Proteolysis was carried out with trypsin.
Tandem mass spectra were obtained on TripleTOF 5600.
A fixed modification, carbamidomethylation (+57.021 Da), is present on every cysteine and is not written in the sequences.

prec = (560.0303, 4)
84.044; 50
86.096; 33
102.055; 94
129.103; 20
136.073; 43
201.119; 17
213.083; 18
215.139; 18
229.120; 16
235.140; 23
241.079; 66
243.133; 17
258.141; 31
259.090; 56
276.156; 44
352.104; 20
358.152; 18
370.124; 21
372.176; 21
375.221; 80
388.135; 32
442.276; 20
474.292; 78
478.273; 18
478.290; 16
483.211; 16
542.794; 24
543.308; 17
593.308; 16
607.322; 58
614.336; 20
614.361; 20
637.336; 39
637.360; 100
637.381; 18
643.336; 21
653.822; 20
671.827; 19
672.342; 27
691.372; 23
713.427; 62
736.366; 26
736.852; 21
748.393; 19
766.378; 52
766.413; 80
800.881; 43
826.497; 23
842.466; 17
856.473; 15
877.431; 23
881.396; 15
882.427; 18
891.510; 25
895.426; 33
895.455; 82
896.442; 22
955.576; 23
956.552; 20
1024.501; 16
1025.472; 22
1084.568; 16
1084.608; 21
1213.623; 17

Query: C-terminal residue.
K = lysine.

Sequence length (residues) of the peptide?
Number of residues: 18.

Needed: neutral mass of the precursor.
2236.092 Da, found by subtracting 1.00728 from the m/z and multiplying the difference by 4.

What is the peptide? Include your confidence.
KKVEEVLEEEEEEYVVEK (0.99)

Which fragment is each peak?
  84.044 immonium E-H2O
  86.096 immonium L/I
  102.055 immonium E
  129.103 b2 2+
  136.073 immonium Y
  215.139 int(LE-CO)
  229.120 int(VE)
  243.133 int(LE)
  258.141 y2-H2O
  276.156 y2
  370.124 int(EEE-H2O)
  372.176 int(LEE)
  375.221 y3
  388.135 int(EEE)
  474.292 y4
  478.273 b8 2+
  542.794 b9 2+
  607.322 b10 2+
  614.361 b5
  637.360 y5
  713.427 b6
  736.366 b12 2+
  748.393 y6-H2O
  766.413 y6
  800.881 b13 2+
  826.497 b7
  877.431 y7-H2O
  882.427 b14 2+
  895.455 y7
  1024.501 y8
  1084.608 b9
  1213.623 b10

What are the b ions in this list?
b2, b5, b6, b7, b8, b9, b10, b12, b13 and b14.

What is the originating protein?
Chromobox protein homolog 1 (CBX1, P83916), residues 8 to 25.

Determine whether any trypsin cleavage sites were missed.
2 altogether: after K1 and K2.